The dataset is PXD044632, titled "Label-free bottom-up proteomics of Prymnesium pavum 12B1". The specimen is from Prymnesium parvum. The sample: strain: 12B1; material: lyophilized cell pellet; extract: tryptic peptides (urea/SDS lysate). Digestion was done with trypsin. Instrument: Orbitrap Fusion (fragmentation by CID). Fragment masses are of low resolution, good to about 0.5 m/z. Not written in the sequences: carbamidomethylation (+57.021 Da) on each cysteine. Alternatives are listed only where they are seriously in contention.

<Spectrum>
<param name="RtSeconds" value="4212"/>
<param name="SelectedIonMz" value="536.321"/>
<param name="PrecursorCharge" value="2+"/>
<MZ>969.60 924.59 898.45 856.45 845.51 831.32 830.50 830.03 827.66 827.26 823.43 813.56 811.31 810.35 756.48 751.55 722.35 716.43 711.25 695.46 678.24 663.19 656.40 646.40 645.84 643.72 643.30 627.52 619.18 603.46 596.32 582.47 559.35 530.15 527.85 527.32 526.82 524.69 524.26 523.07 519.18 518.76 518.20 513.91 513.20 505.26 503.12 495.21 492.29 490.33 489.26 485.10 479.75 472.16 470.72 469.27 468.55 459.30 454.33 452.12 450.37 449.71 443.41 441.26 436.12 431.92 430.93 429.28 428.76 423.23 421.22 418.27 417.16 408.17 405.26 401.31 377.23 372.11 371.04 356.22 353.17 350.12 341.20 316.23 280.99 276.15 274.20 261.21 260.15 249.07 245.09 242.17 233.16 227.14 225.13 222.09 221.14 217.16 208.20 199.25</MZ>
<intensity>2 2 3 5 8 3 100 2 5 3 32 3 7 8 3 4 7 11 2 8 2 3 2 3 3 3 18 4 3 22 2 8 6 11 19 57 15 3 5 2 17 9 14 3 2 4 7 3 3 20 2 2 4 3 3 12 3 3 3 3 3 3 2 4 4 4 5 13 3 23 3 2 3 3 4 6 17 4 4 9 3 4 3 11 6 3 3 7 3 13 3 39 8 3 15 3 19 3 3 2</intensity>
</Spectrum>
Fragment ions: 225.13 b2-NH3 | 242.17 b2 | 276.15 y2 | 356.22 b3 | 377.23 y3 | 469.27 b4 | 490.33 y4 | 527.32 precursor-H2O(2+) | 582.47 b5 | 603.46 y5 | 695.46 b6 | 716.43 y6 | 830.50 y7 | 831.32 y7 M+1
What it could be: {"LQNLLLTEK": 0.99}
Formula: C48H86N12O15; Intensity explained: 40%; Bonds covered: 6 of 8; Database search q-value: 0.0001; Protein: Calmodulin (AB1Y20_021882, A0AB34JEC8); Residues: 239-247; Protein's organism: Prymnesium parvum; Neutral mass: 1070.627 Da